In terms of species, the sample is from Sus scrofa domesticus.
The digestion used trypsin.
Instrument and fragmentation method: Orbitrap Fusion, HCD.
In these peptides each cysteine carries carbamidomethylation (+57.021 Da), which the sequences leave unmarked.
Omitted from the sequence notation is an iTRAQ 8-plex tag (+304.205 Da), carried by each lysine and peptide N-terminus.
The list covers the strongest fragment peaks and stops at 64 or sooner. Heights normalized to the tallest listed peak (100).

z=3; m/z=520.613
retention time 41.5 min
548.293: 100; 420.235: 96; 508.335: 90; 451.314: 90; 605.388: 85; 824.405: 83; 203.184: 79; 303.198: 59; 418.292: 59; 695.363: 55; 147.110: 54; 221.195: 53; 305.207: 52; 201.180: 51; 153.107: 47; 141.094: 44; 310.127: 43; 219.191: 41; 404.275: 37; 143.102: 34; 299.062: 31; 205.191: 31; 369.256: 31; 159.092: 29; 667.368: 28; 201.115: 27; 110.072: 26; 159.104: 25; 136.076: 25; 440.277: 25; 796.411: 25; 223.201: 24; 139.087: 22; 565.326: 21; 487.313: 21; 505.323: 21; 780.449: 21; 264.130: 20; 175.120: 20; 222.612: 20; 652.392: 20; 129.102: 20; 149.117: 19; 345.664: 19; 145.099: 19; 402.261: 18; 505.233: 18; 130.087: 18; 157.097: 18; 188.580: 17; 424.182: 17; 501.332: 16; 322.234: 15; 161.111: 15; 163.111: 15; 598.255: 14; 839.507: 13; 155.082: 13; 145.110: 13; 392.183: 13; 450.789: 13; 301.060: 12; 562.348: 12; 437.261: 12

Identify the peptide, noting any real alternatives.
DQFEMPGK - very strong

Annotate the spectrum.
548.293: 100 [b2]; 420.235: 96 [b1]; 508.335: 90 [y2]; 451.314: 90 [y1]; 605.388: 85 [y3]; 824.405: 83 [b4]; 203.184: 79 [unknown]; 303.198: 59 [y3²⁺]; 418.292: 59 [unknown]; 695.363: 55 [b3]; 147.110: 54 [unknown]; 221.195: 53 [unknown]; 305.207: 52 [unknown]; 201.180: 51 [unknown]; 153.107: 47 [unknown]; 141.094: 44 [unknown]; 310.127: 43 [unknown]; 219.191: 41 [unknown]; 404.275: 37 [unknown]; 143.102: 34 [unknown]; 299.062: 31 [unknown]; 205.191: 31 [unknown]; 369.256: 31 [unknown]; 159.092: 29 [unknown]; 667.368: 28 [a3]; 201.115: 27 [unknown]; 110.072: 26 [unknown]; 159.104: 25 [unknown]; 136.076: 25 [unknown]; 440.277: 25 [unknown]; 796.411: 25 [a4]; 223.201: 24 [unknown]; 139.087: 22 [unknown]; 565.326: 21 [unknown]; 487.313: 21 [unknown]; 505.323: 21 [unknown]; 780.449: 21 [unknown]; 264.130: 20 [unknown]; 175.120: 20 [unknown]; 222.612: 20 [unknown]; 652.392: 20 [unknown]; 129.102: 20 [unknown]; 149.117: 19 [unknown]; 345.664: 19 [unknown]; 145.099: 19 [unknown]; 402.261: 18 [unknown]; 505.233: 18 [unknown]; 130.087: 18 [unknown]; 157.097: 18 [unknown]; 188.580: 17 [unknown]; 424.182: 17 [unknown]; 501.332: 16 [unknown]; 322.234: 15 [unknown]; 161.111: 15 [unknown]; 163.111: 15 [unknown]; 598.255: 14 [unknown]; 839.507: 13 [unknown]; 155.082: 13 [unknown]; 145.110: 13 [unknown]; 392.183: 13 [unknown]; 450.789: 13 [unknown]; 301.060: 12 [unknown]; 562.348: 12 [unknown]; 437.261: 12 [unknown]

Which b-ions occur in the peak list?
b1, b2, b3 and b4.

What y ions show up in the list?
y1, y2 and y3.